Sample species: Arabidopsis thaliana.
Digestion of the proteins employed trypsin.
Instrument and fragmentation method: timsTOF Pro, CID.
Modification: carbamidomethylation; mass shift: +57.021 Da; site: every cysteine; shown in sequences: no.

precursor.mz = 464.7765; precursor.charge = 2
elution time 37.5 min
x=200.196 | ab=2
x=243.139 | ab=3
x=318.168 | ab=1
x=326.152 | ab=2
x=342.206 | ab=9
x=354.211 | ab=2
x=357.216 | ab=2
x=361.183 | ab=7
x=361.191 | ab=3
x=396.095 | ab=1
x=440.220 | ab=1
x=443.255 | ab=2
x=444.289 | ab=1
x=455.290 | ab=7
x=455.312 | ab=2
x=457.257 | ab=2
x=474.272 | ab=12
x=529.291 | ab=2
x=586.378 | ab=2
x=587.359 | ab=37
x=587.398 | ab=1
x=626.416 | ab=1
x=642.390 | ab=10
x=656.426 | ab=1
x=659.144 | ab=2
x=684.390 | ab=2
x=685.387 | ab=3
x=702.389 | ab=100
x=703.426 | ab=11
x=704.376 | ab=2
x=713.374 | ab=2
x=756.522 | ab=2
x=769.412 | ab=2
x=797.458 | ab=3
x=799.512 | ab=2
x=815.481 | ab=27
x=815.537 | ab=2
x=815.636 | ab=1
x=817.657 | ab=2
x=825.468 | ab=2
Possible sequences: {"IIDLIEGR": "moderate"}
Precursor neutral mass: 927.538 Da
Fragment ions:
- 342.21: b3
- 361.18: y3
- 455.29: b4
- 474.27: y4
- 587.36: y5
- 702.39: y6
- 797.46: y7-H2O
- 815.48: y7